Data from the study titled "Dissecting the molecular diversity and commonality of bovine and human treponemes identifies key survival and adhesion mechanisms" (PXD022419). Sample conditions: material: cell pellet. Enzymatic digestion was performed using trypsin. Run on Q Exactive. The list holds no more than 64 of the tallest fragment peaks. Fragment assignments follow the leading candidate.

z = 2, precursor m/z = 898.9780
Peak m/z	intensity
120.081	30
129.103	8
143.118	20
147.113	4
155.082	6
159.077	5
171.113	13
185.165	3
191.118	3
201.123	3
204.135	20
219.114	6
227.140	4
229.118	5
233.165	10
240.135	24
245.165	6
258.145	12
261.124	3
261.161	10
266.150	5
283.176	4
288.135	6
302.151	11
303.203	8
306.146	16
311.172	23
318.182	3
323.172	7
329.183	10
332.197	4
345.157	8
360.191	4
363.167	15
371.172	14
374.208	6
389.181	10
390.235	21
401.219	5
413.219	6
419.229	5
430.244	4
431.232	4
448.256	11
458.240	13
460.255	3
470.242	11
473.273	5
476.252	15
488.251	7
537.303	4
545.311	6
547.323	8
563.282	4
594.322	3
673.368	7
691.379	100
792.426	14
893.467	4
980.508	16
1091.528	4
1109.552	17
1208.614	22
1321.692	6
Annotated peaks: y1 (147.113); y2 (204.135); y3 (303.203); y4 (390.235); y5 (537.303); y6 (594.322); y7 (691.379); y8 (792.426); y9 (893.467); y10 (980.508); y11 (1109.552); y12 (1208.614); y13 (1321.692); b2 (171.113); b3 (258.145); b4 (329.183); b5 (476.252); y1-H2O (129.103); y7-H2O (673.368); b3-H2O (240.135); b4-H2O (311.172); b5-H2O (458.240); a2 (143.118); a5 (448.256); internal PG (155.082); internal SA (159.077); internal AF-CO (191.118); internal IS (201.123); internal AF (219.114); internal VE (229.118); internal FI-CO (233.165); internal FI (261.161); internal SAF-H2O (288.135); internal PGF (302.151); internal SAF (306.146); internal AFI (332.197); internal PGFS (389.181); internal ISAF (419.229); internal PGFSV (488.251); imm(F) (120.081)
Call: GISAFIVESTTPGFSVGK
ID confidence: 0.99
Chemical formula: C82H129N19O26
Calculated mass: 1795.9356 Da
Cleavages seen: 16 of 17
Observed mass: 1795.941 Da
Stretches of unproven order: G1-I2